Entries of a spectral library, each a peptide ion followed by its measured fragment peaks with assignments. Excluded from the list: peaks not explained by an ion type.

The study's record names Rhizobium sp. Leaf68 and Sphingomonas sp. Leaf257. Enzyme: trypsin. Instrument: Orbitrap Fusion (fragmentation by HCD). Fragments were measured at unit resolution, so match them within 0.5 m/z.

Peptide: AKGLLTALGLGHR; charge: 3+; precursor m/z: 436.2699
129.15	575 = b3²⁺
175.10	261 = y1
183.11	98 = b2-NH3
185.17	88 = y3²⁺
240.12	76 = b3-NH3
326.60	70 = y6²⁺
369.23	399 = y3
482.31	181 = y4
522.32	82 = y5-NH3
539.35	999 = y5
540.32	190 = y5 13C
584.40	93 = b6
637.39	76 = b7-H2O
652.44	263 = y6
655.46	174 = b7
723.45	137 = y7
824.45	111 = y8
Assignment confidence: 99%

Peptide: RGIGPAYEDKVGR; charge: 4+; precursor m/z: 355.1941
129.08	505 = a1
136.09	966 = imm Y
157.11	173 = y1-H2O
175.16	339 = y1
214.14	240 = b2
232.15	328 = y2
299.25	447 = a3
327.20	292 = b3
331.20	359 = y3
345.70	157 = y9³⁺
384.26	999 = b4
385.24	253 = b4 13C
433.80	246 = y7²⁺
459.29	384 = y4
460.30	121 = y4 13C
469.35	140 = y8²⁺
574.35	381 = y5
703.38	320 = y6
Assignment confidence: 99%

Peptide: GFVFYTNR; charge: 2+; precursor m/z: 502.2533
120.03	285 = imm F
136.08	179 = imm Y
157.04	52 = y1-H2O
175.11	110 = y1
177.11	549 = a2
205.02	478 = b2
272.15	39 = y2-NH3
289.15	51 = y2
304.12	161 = b3
373.26	60 = y3-NH3
390.22	234 = y3
391.21	39 = y3 13C
493.23	41 = precursor-H2O²⁺
535.26	37 = y4-H2O
536.30	51 = y4-NH3
553.28	694 = y4
554.23	75 = y4 13C
683.32	56 = y5-NH3
700.38	999 = y5
701.40	140 = y5 13C
799.46	280 = y6
Assignment confidence: 99%

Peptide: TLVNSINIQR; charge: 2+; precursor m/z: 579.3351
175.06	111 = y1
187.16	999 = a2
215.15	807 = b2
303.21	85 = y2
314.23	72 = b3
322.19	116 = y5²⁺
413.74	45 = y7-H2O²⁺
416.29	81 = y3
428.34	41 = b4
463.32	96 = y8-H2O²⁺
513.22	56 = y4-NH3
530.38	246 = y4
531.28	53 = y4 13C
570.48	45 = precursor-H2O²⁺
643.45	207 = y5
730.44	378 = y6
731.41	80 = y6 13C
827.49	97 = y7-NH3 or a8
844.51	668 = y7
845.53	95 = y7 13C
855.40	62 = b8
926.50	94 = y8-NH3
943.55	499 = y8
944.54	117 = y8 13C
Assignment confidence: 99%

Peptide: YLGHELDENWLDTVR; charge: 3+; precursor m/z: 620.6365
136.11	213 = imm Y
159.04	575 = imm W
175.02	107 = y1
249.12	206 = a2
277.15	64 = b2
375.27	359 = y3
472.24	68 = y4-H2O
490.33	999 = y4
491.33	110 = y4 13C
600.40	91 = b5
603.40	740 = y5
604.35	132 = y5 13C
713.42	60 = b6
789.50	162 = y6
828.44	84 = b7
957.51	70 = b8
1071.49	146 = b9
Assignment confidence: 99%